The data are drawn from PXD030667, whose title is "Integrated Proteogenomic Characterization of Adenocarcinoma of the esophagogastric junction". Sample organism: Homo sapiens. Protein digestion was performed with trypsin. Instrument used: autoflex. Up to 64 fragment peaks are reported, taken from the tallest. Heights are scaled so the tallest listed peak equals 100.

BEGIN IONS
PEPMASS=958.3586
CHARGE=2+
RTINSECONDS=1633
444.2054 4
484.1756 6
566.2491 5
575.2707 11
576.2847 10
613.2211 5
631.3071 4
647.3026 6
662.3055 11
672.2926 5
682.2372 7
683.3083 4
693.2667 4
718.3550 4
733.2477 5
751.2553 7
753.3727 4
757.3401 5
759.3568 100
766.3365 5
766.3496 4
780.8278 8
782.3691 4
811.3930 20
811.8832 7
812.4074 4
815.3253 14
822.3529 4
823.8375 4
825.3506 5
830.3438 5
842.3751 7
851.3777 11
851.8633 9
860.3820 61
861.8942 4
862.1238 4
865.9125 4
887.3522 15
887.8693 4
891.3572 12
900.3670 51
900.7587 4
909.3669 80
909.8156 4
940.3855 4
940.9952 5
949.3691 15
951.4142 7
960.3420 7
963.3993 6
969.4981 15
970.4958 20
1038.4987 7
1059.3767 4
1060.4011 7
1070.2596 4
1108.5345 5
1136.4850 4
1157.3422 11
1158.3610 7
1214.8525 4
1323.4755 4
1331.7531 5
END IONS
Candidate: TSS[Phospho]KES[Phospho]S[Phospho]PIPSPTSDR
Confidence in the match: 90%
Could also be: TS[Phospho]SKES[Phospho]S[Phospho]PIPSPTSDR (5%)
The peaks do not settle the modification site.
PTMs: phosphorylation on S3, phosphorylation on S6 and phosphorylation on S7 | Molecular formula: C68H117N20O38P3 | Mass error: -1.3 ppm | Share of listed intensity explained: 43% | Protein match: Spectrin beta chain, non-erythrocytic 1 (SPTBN1, Q01082) | Species: Homo sapiens | Residues whose order the peaks leave open: T1-S3, P8-I9, P12-R16
Explained peaks under the best match: 484.1756 b4; 575.2707 y5; 613.2211 b5; 662.3055 y6; 682.2372 b6-H3PO4; 759.3568 y7; 780.8278 y13²⁺; 815.3253 y14-H3PO4²⁺; 909.3669 precursor-H3PO4²⁺; 949.3691 precursor-H2O²⁺; 969.4981 y9; 1038.4987 y10-H3PO4; 1059.3767 b9-H3PO4; 1136.4850 y10; 1157.3422 b9